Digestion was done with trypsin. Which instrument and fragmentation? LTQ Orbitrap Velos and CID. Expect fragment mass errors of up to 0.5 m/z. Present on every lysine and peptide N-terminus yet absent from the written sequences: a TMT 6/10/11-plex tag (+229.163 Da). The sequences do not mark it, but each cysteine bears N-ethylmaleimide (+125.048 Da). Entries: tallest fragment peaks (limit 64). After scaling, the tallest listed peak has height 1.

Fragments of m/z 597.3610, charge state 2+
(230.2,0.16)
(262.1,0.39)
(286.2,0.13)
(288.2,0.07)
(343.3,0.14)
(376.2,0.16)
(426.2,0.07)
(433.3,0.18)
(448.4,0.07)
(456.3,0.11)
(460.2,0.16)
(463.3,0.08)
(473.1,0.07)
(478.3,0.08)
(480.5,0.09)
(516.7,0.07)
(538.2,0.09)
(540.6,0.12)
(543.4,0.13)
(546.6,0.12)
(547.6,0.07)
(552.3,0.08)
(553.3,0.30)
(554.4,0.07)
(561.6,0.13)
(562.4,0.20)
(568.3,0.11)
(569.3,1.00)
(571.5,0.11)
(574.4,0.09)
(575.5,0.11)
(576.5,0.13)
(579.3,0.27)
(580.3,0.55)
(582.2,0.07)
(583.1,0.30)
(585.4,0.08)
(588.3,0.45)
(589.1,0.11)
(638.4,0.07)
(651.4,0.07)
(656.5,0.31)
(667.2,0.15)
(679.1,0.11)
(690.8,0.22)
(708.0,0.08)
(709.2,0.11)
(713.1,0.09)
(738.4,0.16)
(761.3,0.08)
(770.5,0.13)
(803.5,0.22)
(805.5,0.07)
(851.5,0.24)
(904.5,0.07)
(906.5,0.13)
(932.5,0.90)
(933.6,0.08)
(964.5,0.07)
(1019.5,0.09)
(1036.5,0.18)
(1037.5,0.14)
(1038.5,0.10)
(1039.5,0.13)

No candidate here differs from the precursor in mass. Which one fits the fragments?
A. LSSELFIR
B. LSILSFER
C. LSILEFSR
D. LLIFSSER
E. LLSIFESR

Candidate E: LLSIFESR. Matched b and y ions: 6 for A, 8 for B, 10 for C, 9 for D and 13 for E.

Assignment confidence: 99%
Fragment matches: [(932.5, "b6"), (588.3, "prec-H2O^2+"), (262.1, "y2"), (656.5, "b4"), (851.5, "y7"), (803.5, "b5"), (738.4, "y6"), (343.3, "b1"), (543.4, "b3"), (456.3, "b2"), (538.2, "y4"), (1019.5, "b7"), (933.6, "b6 M+1"), (638.4, "b4-H2O"), (904.5, "a6"), (426.2, "y7^2+"), (651.4, "y5")]